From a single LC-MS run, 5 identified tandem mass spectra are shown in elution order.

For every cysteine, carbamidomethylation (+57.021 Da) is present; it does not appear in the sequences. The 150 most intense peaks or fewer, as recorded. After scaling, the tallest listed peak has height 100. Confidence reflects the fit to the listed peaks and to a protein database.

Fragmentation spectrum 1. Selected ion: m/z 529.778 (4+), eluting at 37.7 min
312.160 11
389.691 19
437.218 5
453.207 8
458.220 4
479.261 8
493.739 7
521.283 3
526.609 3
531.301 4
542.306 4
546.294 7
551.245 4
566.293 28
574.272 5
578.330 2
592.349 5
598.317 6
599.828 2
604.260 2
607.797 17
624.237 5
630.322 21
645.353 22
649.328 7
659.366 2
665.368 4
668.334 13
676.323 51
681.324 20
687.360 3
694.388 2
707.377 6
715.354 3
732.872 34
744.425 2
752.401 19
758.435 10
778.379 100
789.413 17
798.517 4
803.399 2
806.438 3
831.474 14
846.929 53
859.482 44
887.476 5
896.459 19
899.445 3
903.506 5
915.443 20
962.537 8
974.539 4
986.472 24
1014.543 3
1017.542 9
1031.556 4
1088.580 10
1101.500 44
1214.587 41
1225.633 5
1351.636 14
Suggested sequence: LGGPVDILHLDAHPDIYDR [almost certain]
Modifications: none | Formula: C95H146N26O29 | Matched intensity: 70% | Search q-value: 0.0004
Identified fragments:
389.691	y6 2+
437.218	int HLDA
453.207	y3
458.220	y7 2+
479.261	b14 3+
493.739	y8 2+
521.283	b6-H2O
526.609	y13 3+
551.245	y9 2+
566.293	y4
604.260	int PDIYD
607.797	y10 2+
630.322	y16 3+
649.328	y17 3+
668.334	y18 3+
676.323	y11 2+
681.324	y5
732.872	y12 2+
778.379	y6
789.413	y13 2+
846.929	y14 2+
896.459	y15 2+
915.443	y7
986.472	y8
1101.500	y9
1214.587	y10
1351.636	y11

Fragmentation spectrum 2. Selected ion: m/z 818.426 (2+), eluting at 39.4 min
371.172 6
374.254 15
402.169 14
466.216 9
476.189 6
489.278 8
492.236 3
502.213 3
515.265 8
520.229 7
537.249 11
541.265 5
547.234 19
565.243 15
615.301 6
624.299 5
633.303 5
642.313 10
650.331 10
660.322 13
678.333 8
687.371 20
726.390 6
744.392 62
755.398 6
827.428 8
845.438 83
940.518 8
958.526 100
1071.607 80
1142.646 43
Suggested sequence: YGSWAIITGPTDGIGK [highly likely]
Modifications: none | Formula: C75H114N18O23 | Matched intensity: 81% | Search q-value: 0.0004
Identified fragments:
537.249	a5
541.265	int PTDGIG
547.234	b5-H2O
565.243	b5
650.331	a6
660.322	b6-H2O
678.333	b6
687.371	y7
744.392	y8
827.428	y9-H2O
845.438	y9
940.518	y10-H2O
958.526	y10
1071.607	y11
1142.646	y12

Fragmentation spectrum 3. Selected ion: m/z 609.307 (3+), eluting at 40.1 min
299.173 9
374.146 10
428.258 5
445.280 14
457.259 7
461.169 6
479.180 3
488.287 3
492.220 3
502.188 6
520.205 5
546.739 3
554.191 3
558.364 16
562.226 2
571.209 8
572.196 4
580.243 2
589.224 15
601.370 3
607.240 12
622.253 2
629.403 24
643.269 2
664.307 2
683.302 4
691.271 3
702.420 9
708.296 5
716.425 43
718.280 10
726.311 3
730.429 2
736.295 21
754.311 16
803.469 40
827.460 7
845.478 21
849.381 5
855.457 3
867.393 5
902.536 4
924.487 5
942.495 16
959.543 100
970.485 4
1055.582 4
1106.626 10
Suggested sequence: QFDESFINESAINAIK [almost certain]
Modifications: none | Formula: C81H124N20O28 | Matched intensity: 39% | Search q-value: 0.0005
Identified fragments:
299.173	int AIN
445.280	y4
479.180	int FDES
520.205	b4
558.364	y5
589.224	b5-H2O
607.240	b5
629.403	y6
726.311	a6
736.295	b6-H2O
754.311	b6
827.460	y8-H2O
845.478	y8
849.381	b7-H2O
867.393	b7
942.495	y9-NH3
1055.582	y10-NH3

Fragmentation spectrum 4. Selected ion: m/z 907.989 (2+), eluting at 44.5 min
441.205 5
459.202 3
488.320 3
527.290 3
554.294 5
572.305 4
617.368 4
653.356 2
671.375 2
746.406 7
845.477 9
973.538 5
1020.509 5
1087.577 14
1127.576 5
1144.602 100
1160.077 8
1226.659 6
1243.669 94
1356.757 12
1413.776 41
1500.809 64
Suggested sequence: NSLSGIVGNQVEELLSR [almost certain]
Modifications: none | Formula: C76H131N23O28 | Matched intensity: 92% | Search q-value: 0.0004
Identified fragments:
488.320	y4
554.294	b6-H2O
572.305	b6
617.368	y5
671.375	b7
746.406	y6
845.477	y7
973.538	y8
1087.577	y9
1127.576	y10-NH3
1144.602	y10
1243.669	y11
1356.757	y12
1413.776	y13
1500.809	y14

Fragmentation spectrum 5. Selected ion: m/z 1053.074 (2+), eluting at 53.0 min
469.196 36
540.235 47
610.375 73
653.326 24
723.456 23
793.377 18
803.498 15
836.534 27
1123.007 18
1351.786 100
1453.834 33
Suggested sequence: (-17.03)-QLEDALTGMDLVIIPAGIPR [highly likely]
Modifications: cyclisation to pyroglutamate on the N-terminus | Formula: C94H157N23O29S | Matched intensity: 84% | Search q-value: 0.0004
Identified fragments:
469.196	b4
540.235	b5
610.375	y6
653.326	b6
723.456	y7
793.377	b8-H2O
836.534	y8
1351.786	y13

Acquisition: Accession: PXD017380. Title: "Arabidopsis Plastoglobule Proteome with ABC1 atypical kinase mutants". The sample was taken from Arabidopsis thaliana. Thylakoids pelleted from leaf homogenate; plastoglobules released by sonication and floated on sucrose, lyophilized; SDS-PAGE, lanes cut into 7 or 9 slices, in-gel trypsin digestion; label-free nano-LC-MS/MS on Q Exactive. Sample conditions: strain: Col-0; time: 2.5 weeks growth; medium: soil, 16 hour photoperiod. The proteins had been digested by trypsin. The instrument was Q Exactive.